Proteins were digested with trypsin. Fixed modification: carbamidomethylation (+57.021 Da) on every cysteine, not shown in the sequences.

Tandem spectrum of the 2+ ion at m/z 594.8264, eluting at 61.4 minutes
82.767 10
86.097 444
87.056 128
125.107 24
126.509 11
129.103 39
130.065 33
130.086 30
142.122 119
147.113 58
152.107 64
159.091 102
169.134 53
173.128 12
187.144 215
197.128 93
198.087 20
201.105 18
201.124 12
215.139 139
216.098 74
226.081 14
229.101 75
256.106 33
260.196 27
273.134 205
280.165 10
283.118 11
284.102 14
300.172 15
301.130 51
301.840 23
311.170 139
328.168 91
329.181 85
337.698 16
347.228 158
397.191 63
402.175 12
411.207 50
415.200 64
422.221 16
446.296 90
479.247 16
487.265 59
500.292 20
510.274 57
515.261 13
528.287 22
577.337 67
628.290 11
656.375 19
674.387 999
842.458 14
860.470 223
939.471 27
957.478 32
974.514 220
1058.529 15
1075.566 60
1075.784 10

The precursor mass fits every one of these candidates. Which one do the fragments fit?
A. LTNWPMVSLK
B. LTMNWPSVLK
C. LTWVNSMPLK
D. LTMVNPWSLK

A fits best. A count of matched b and y ions gives 13 for A, 6 for B, 6 for C and 6 for D.

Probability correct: 99%
Peak assignments:
147.113 → y1
260.196 → y2
347.228 → y3
446.296 → y4
577.337 → y5
674.387 → y6
337.698 → y6++
860.470 → y7
974.514 → y8
1075.566 → y9
215.139 → b2
329.181 → b3
515.261 → b4
129.103 → y1-H2O
130.086 → y1-NH3
280.165 → y5-H2O++
656.375 → y6-H2O
842.458 → y7-H2O
422.221 → y7-NH3++
957.478 → y8-NH3
479.247 → y8-NH3++
1058.529 → y9-NH3
197.128 → b2-H2O
311.170 → b3-H2O
187.144 → a2
487.265 → a4
173.128 → internal-SL-CO
198.087 → internal-TN-H2O
201.105 → internal-PM-CO
201.124 → internal-SL
216.098 → internal-TN
229.101 → internal-PM
273.134 → internal-NW-CO
301.130 → internal-NW
328.168 → internal-PMV
402.175 → internal-TNW
415.200 → internal-PMVS
528.287 → internal-PMVSL
86.097 → L/I immonium
87.056 → N immonium
159.091 → W immonium